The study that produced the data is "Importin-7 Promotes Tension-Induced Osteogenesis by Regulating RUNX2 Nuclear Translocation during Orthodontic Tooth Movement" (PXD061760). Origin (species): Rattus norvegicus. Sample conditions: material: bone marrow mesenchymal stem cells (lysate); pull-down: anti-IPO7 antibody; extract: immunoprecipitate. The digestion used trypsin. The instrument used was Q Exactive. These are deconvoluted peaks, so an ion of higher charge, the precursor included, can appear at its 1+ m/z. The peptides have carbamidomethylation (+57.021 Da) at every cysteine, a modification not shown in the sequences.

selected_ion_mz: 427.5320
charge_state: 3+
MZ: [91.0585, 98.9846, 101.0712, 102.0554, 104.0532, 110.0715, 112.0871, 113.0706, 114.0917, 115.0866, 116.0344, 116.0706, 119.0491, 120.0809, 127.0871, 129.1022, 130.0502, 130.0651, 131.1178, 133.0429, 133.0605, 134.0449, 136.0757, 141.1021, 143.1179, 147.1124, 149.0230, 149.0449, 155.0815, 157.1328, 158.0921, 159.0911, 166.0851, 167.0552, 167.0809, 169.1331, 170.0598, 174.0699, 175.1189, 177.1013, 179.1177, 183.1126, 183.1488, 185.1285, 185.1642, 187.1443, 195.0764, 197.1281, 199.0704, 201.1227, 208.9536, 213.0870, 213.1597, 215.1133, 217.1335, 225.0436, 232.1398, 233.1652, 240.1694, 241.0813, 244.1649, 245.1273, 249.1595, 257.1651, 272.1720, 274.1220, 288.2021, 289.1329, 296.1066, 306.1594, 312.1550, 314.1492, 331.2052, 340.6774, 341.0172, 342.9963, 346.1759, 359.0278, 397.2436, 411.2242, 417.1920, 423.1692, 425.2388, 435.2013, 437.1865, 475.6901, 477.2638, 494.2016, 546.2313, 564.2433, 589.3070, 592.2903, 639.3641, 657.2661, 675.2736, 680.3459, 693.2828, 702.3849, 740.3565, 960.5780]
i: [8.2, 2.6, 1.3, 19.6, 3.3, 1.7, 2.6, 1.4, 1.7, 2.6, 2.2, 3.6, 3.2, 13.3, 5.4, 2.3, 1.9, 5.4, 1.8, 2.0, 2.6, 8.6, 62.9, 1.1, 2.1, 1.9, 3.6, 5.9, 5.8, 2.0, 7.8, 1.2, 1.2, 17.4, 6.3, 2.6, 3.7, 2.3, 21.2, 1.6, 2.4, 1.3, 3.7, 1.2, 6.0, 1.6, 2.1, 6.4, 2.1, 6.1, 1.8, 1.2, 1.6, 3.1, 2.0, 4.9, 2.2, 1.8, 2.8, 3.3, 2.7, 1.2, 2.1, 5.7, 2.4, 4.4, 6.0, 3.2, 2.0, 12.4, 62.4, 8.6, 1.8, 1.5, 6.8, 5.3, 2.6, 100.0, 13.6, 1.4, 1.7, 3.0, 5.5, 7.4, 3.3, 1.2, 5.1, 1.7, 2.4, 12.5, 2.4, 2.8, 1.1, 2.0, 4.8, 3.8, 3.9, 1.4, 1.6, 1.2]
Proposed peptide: (+26.02)-LGDLYEEEMR
Estimated confidence: 90%
Modifications: an acetaldehyde adduct on the N-terminus; Calculated mass: 1279.5755 Da; Mass error: -1.0 ppm; Share of listed intensity explained: 42%; Cleavages seen: 8 of 9; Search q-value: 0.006; Protein match: Vimentin (Vim, P31000); Position in protein: 146-155; Protein's organism: Rattus norvegicus; Measured neutral mass: 1279.574 Da
Assignments: immonium E (102.0554), immonium M (104.0532), immonium R-NH3 (112.0871), immonium Y (136.0757), y1-NH3 (158.0921), a2 (169.1331), y1 (175.1189), b2-H2O (179.1177), b2 (197.1281), y2-NH3 (289.1329), y2 (306.1594), b3 (312.1550), a4 (397.2436), y3-H2O (417.1920), b4 (425.2388), y3 (435.2013), y4-H2O (546.2313), y4 (564.2433), y5-H2O (675.2736), y5 (693.2828)